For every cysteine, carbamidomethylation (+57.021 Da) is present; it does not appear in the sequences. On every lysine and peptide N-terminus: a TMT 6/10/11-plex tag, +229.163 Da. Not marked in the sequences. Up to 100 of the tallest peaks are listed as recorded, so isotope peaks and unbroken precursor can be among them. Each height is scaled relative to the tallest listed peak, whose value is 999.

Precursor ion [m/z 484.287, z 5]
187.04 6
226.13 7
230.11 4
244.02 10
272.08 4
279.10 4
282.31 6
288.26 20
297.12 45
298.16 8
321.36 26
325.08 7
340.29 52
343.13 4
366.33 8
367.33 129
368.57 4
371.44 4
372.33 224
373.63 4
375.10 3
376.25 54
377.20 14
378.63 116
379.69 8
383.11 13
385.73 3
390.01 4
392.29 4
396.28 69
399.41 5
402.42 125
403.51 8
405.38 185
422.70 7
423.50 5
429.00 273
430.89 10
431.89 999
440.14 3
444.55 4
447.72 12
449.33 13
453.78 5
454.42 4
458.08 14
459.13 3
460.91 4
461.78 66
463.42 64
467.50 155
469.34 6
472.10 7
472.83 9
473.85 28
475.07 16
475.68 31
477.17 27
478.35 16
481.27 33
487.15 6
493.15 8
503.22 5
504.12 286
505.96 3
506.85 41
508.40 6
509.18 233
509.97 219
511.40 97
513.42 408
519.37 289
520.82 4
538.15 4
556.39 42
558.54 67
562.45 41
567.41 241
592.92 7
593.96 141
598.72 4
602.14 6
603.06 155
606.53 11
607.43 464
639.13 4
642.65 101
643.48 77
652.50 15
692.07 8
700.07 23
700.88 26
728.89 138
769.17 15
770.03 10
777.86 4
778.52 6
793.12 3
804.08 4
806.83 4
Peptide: EKDDAPVADGVEKK
Conf.: 99%
Mods: only the fixed ones
Formula: C95[13C]16H185N21[15N]4O33
Bonds covered: 8 of 13
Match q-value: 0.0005
Observed mass: 2416.399 Da
Order taken from the database: E1-D4, P6-V7, D9-G10
Ions assigned: 431.89 -> y3²⁺ | 607.43 -> b7²⁺ | 567.41 -> y6²⁺ | 509.18 -> b5²⁺ | 603.06 -> y7²⁺ | 593.96 -> y7-H2O²⁺ | 728.89 -> b10²⁺ | 367.33 -> y2²⁺ | 402.42 -> y7³⁺ | 376.25 -> y1 | 473.85 -> b4²⁺ | 377.20 -> y1+i

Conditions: Sample: Mus musculus. Digestion: trypsin. Fragmented using CID. Fragment masses are of low resolution, good to about 0.5 m/z.